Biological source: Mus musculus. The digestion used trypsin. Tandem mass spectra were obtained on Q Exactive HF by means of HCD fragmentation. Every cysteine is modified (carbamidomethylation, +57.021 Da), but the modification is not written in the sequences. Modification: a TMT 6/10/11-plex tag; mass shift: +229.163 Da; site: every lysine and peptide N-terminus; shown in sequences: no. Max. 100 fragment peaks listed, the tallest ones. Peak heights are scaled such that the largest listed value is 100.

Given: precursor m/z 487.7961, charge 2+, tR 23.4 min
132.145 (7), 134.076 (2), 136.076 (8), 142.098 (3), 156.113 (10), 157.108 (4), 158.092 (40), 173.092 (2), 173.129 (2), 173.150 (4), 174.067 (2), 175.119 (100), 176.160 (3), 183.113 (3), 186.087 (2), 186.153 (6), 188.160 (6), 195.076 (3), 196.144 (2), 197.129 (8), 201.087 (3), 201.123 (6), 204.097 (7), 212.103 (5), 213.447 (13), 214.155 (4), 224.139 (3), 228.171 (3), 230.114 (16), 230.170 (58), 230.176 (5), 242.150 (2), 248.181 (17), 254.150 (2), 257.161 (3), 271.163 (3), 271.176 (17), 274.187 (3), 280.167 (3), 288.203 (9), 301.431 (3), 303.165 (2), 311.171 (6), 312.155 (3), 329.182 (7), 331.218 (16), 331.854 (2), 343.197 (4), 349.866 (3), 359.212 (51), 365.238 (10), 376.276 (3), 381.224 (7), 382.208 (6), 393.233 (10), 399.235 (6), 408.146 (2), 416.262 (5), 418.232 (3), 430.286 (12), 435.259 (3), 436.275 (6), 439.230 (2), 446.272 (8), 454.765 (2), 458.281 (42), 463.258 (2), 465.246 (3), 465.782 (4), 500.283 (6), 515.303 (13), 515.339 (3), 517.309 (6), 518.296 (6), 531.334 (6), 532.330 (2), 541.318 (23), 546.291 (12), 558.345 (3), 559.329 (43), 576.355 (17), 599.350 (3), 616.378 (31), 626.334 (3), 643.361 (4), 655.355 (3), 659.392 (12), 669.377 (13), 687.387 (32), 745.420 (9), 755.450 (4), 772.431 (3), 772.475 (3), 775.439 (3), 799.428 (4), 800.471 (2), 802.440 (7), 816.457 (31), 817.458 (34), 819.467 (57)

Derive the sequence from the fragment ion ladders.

For the precursor at m/z 487.7961 in charge state 2+, the neutral mass is 973.578 Da.

y fragments, read from the C-terminus, starting with one water and one proton (19.018):
y1 175.119: +156.101 = R
y2 288.203: +113.084 = L/I
y ion 416.262: +128.059 = a gap consistent with Q, or A + G
y ion 517.309: +101.047 = T
y ion 616.378: +99.069 = V
End of the y ladder to MH+: 358.21 = E with the terminal +229.16

For the b series, read from the N-terminus and start from a proton (1.007):
b1 359.212: +358.205 = E with the terminal +229.16
b2 458.281: +99.069 = V
b3 559.329: +101.048 = T
b ion 687.387: +128.058 = a gap consistent with Q, or A + G
b ion 800.471: +113.084 = L/I
From the end of the b ladder to the whole peptide (MH+, less water): 156.10 = R

Result: EVT[128.058 Da]LR, incomplete where a mass is shown. Each L may be isoleucine.

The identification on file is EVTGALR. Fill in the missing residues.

- GA: calculated 128.059, observed 128.058
Peptide mass: 973.576 Da (calculated).

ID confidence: fairly high, 95%
Peaks accounted for:
y1	175.12
y2	288.20
y4	416.26
y5	517.31
y6	616.38
b1	359.21
b2	458.28
b3	559.33
b5	687.39
b6	800.47
y1-H2O	157.11
y1-NH3	158.09
y2-NH3	271.18
y4-NH3	399.24
y5-NH3	500.28
y6-NH3	599.35
b3-H2O	541.32
b5-H2O	669.38
a1	331.22
a2	430.29
a3	531.33
a5	659.39
a6	772.48
internal VT-CO	173.13
internal VT-H2O	183.11
internal VT	201.12
internal TGA-H2O	212.10
internal TGA	230.11
internal GAL	242.15
internal VTGA	329.18
internal TGAL	343.20
cleaved tag	230.17